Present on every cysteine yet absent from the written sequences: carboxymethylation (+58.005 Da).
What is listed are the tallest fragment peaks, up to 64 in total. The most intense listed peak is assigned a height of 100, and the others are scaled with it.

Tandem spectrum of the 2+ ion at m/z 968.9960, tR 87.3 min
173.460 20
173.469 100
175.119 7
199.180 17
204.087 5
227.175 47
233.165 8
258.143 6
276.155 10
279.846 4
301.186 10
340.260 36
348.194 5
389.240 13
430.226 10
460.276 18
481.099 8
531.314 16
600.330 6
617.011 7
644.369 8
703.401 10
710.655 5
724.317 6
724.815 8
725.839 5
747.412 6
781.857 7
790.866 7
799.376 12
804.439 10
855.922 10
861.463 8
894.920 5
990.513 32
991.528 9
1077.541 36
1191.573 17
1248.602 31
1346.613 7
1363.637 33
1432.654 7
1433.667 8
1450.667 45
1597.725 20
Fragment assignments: y2 (276.155), y3 (389.240), y4 (460.276), y5 (531.314), y7 (703.401), y8 (804.439), y9 (861.463), y10 (990.513), y11 (1077.541), y12 (1191.573), y13 (1248.602), y14 (1363.637), y15 (1450.667), y15(2+) (725.839), y16 (1597.725), y16(2+) (799.376), y17(2+) (855.922), b2 (227.175), b3 (340.260), y2-H2O (258.143), y14-NH3 (1346.613), y15-H2O (1432.654), y16-NH3(2+) (790.866), a2 (199.180), internal LFS (348.194), y15-H2O M+1 (1433.667)
Match: LLLFSDGNSQ(deam)GTTAAAIEK (98%)
Elemental formula: C84H137N21O31 | Intensity explained: 66% | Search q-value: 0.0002 | Order not fixed by the main ion series: T13-A14, E18-K19

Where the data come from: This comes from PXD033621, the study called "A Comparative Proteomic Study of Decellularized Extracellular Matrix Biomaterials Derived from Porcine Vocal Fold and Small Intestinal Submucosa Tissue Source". Organism of origin: Sus scrofa. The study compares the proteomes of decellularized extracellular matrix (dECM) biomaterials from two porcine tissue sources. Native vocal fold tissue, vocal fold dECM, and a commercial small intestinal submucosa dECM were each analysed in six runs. The sample was digested using trypsin. Mass spectrometer used: Orbitrap Fusion.